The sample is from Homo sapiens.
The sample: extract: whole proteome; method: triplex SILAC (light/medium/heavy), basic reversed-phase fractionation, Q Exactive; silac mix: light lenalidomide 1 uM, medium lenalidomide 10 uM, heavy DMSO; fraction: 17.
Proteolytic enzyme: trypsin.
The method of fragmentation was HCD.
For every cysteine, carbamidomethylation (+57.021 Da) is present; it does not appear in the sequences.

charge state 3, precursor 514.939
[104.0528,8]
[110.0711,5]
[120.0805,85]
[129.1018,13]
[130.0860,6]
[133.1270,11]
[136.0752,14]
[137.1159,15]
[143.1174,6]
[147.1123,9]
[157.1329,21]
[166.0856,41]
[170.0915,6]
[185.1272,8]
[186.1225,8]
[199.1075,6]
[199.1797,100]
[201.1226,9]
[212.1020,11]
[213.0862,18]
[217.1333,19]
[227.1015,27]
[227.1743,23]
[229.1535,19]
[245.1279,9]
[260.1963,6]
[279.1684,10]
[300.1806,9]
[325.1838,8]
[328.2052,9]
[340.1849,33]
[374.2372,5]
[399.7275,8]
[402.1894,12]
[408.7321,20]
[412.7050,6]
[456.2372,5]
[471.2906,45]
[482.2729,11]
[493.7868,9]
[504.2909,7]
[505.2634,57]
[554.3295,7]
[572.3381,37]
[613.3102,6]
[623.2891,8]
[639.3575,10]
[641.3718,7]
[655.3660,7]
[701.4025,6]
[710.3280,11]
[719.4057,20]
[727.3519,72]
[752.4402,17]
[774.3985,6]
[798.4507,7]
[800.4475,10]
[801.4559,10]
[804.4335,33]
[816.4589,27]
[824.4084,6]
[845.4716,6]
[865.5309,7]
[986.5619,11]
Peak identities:
147.1123 → y_1+
260.1963 → y_2+
374.2372 → y_3+
471.2906 → y_4+
572.3381 → y_5+
719.4057 → y_6+
816.4589 → y_7+
408.7321 → y_7++
402.1894 → b_3+
727.3519 → b_6+
824.4084 → b_7+
412.7050 → b_7++
129.1018 → y_1-H2O+
130.0860 → y_1-NH3+
554.3295 → y_5-H2O+
798.4507 → y_7-H2O+
399.7275 → y_7-H2O++
710.3280 → b_6-NH3+
325.1838 → int(PNL)
482.2729 → int(RLPD)
104.0528 → imm M
120.0805 → imm F
Leading candidate: NMRLPDPFTPNLK, 0.99
Elemental formula: C69H111N19O19S
Monoisotopic mass: 1541.8024 Da
Bond coverage: 8 of 12
Organism: Homo sapiens
Order not fixed by the main ion series: N1-R3, L4-D6